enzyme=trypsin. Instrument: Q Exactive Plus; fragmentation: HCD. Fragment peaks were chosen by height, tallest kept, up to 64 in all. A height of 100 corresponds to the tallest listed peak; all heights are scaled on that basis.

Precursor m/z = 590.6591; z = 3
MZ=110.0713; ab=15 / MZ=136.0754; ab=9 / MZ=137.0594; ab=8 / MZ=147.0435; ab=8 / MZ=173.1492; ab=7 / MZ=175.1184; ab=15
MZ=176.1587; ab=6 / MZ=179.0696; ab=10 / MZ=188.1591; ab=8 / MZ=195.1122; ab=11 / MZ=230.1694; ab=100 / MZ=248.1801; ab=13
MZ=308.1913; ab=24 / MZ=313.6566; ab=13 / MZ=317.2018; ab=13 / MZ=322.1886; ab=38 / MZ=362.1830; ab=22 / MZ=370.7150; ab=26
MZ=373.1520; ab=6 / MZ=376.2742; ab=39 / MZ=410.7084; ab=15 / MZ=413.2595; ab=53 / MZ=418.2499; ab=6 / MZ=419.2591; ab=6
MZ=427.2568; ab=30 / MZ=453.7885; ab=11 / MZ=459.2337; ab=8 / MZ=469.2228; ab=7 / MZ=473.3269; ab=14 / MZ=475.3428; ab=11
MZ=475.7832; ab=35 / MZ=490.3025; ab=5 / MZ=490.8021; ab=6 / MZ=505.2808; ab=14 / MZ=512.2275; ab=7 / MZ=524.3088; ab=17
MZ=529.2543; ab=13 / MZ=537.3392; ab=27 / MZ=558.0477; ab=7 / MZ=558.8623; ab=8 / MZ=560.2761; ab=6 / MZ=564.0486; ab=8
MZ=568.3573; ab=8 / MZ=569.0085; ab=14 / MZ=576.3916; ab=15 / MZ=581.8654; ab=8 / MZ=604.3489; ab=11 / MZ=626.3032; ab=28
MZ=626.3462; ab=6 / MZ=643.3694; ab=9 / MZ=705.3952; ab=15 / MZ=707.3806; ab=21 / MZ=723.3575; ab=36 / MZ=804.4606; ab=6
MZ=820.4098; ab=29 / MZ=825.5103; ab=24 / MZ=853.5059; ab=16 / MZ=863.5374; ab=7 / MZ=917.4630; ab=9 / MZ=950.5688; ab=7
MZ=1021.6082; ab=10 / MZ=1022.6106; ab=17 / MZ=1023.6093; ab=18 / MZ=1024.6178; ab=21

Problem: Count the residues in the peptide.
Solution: 13 amino acid residues.

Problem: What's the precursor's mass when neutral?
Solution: 1768.955 Da, from (m/z − 1.00728) × 3.

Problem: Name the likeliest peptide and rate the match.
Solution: (+229.16)-RQEPLPPPPPPC(+57.02)R 99%

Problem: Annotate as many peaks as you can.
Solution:
| m/z | ion |
|---|---|
| 175.1184 | y1 |
| 230.1694 | cleaved tag |
| 313.6566 | y5²⁺ |
| 322.1886 | b3²⁺ |
| 362.1830 | y6²⁺ |
| 370.7150 | b4²⁺ |
| 410.7084 | y7²⁺ |
| 418.2499 | b5-H2O²⁺ |
| 427.2568 | b5²⁺ |
| 459.2337 | y8²⁺ |
| 475.7832 | b6²⁺ |
| 512.2275 | y4-NH3 |
| 524.3088 | b7²⁺ |
| 529.2543 | y4 |
| 626.3032 | y5 |
| 626.3462 | b3-NH3 |
| 643.3694 | b3 |
| 723.3575 | y6 |
| 820.4098 | y7 |
| 825.5103 | a5 |
| 853.5059 | b5 |
| 917.4630 | y8 |